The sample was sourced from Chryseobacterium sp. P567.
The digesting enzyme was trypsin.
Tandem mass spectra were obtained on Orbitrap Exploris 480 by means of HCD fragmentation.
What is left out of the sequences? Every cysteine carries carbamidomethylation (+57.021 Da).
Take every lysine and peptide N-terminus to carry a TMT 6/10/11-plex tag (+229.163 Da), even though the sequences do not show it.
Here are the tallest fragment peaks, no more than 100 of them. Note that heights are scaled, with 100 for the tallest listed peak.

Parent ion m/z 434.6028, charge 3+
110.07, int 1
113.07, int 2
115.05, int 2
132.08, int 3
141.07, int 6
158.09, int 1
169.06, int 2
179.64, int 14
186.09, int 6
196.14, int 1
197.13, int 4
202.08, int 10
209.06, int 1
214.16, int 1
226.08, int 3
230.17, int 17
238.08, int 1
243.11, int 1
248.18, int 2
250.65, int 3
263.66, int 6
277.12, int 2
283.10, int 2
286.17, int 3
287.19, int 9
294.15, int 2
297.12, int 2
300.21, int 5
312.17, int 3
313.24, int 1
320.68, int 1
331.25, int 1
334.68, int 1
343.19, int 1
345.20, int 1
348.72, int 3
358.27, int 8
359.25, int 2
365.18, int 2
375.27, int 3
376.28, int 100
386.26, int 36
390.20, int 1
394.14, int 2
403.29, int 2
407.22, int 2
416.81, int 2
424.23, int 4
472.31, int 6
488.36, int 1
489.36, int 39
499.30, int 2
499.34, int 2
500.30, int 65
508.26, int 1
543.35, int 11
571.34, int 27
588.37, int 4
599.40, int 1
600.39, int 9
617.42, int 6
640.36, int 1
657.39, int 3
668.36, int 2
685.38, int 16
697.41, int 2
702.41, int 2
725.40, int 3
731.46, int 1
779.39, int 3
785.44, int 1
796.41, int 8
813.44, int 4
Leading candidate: GVNANQLK
Match probability: 99%
Competing matches: none in contention
Explained intensity: 75%; Backbone bonds with an ion: 7 of 7; Precursor neutral mass: 1300.787 Da; Residues whose order the peaks leave open: none
Peaks accounted for: y1 376.28, b3 500.30, y2 489.36, b2 386.26, b4 571.34, intact tag 230.17, b5 685.38, a4 543.35, y3-NH3 600.39, b1 287.19, a2 358.27, b6-NH3 796.41, y3 617.42, NA internal 186.09, a3 472.31, b6 813.44, a5 657.39, y1-NH3 359.25, b5-NH3 668.36, a6 785.44, NQ internal 243.11, NA-CO internal 158.09, y3-H2O 599.40, y4 731.46